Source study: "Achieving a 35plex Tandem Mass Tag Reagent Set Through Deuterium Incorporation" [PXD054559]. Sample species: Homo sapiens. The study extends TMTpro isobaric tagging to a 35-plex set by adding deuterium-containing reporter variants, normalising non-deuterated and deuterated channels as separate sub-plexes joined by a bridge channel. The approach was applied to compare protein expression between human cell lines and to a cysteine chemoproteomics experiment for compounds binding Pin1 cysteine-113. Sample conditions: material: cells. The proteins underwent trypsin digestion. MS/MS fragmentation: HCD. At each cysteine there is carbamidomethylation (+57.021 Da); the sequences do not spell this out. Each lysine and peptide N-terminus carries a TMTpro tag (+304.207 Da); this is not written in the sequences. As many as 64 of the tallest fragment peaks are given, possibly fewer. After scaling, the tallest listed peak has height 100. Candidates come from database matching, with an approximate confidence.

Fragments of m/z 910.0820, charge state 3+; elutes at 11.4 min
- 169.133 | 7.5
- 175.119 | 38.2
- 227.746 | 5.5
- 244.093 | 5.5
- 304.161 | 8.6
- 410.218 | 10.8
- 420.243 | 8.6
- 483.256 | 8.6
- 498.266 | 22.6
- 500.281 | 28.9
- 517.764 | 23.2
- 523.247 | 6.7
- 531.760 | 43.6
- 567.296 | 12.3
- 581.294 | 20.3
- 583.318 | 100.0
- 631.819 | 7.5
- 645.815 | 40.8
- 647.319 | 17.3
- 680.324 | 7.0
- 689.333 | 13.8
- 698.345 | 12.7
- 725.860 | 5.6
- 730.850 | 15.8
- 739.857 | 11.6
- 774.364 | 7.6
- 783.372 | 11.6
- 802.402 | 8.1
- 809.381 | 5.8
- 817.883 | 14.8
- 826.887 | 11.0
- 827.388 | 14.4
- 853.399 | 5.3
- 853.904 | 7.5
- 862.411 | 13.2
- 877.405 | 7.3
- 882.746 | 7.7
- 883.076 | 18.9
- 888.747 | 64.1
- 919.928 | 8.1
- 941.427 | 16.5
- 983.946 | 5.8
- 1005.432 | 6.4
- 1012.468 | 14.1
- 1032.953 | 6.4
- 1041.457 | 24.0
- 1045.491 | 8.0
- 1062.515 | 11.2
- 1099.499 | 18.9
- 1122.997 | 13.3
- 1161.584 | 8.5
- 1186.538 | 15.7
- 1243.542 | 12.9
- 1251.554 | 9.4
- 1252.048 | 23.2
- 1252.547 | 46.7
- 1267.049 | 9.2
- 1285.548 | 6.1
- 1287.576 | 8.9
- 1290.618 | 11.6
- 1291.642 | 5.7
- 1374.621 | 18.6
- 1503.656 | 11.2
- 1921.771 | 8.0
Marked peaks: 175.119 is y1; 304.161 is y2; 500.281 is y4; 647.319 is y5; 1005.432 is y8; 420.243 is b1; 410.218 is b4++; 1062.515 is b6; 531.760 is b6++; 1161.584 is b7; 581.294 is b7++; 1290.618 is b8; 645.815 is b8++; 689.333 is b9++; 739.857 is b10++; 783.372 is b11++; 826.887 is b12++; 862.411 is b13++; 983.946 is b15++; 1041.457 is b16++; 483.256 is y4-NH3; 583.318 is y5-CH4SO; 698.345 is y6-CH4SO; 827.388 is y7-CH4SO; 941.427 is y8-CH4SO; 1012.468 is y9-CH4SO; 1099.499 is y10-CH4SO; 1186.538 is y11-CH4SO; 1287.576 is y12-CH4SO; 1374.621 is y13-CH4SO; 1503.656 is y14-CH4SO; 802.402 is b4-NH3; 1045.491 is b6-NH3; 523.247 is b6-NH3++; 680.324 is b9-H2O++; 730.850 is b10-H2O++; 774.364 is b11-H2O++; 817.883 is b12-H2O++; 853.399 is b13-H2O++; 1032.953 is b16-NH3++; 888.747 is precursor-CH4SO+++; 244.093 is internal NE; 853.904 is b13-H2O++ 13C
Proposed sequence: DRNENEVESTSSANEDM(+15.99)PVER
ID confidence: 99%
Mods: oxidation on M17 | Elemental formula: C101[13C]7H175N31[15N]2O47S | Monoisotopic mass: 2727.2214 Da | Share of listed intensity explained: 74% | Cleavages seen: 15 of 20 | Species: Homo sapiens | Observed mass: 2727.224 Da | Residues whose order the peaks leave open: R2-E4, N5-E6, N14-E15, P18-V19